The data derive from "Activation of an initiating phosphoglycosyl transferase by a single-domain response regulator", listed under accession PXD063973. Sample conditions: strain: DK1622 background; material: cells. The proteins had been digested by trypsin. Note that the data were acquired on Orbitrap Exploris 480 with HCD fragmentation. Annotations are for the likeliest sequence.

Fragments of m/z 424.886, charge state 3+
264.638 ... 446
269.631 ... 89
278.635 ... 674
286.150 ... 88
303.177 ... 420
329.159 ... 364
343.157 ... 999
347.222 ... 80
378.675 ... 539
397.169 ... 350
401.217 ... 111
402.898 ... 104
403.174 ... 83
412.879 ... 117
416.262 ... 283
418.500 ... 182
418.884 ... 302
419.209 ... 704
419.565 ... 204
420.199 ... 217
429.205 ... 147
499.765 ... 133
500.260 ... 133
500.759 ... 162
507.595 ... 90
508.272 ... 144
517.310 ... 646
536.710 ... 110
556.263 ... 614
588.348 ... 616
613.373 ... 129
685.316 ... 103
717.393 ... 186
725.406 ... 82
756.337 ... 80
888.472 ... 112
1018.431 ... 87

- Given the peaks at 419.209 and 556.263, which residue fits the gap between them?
  The separation is 137.054, consistent with histidine (H) at residue mass 137.059.

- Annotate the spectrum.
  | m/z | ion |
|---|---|
| 303.177 | y3 |
| 416.262 | y4 |
| 517.310 | y5 |
| 588.348 | y6 |
| 717.393 | y7 |
| 419.209 | b3 |
| 556.263 | b4 |
| 278.635 | b4++ |
| 343.157 | b5++ |
| 756.337 | b6 |
| 378.675 | b6++ |
| 429.205 | b7++ |
| 286.150 | y3-NH3 |
| 269.631 | b4-H2O++ |
| 420.199 | b7-H2O++ |
| 418.884 | parent-H2O+++ |

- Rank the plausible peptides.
  RFDHEATLAGR
P(correct): 0.99
Competing matches: none in contention

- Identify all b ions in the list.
  b3, b4, b5, b6 and b7.

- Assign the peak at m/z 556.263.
  The signal at m/z 556.263 corresponds to b4, namely the first 4 residues (RFDH), charge 1+.

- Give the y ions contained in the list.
  y3, y4, y5, y6 and y7.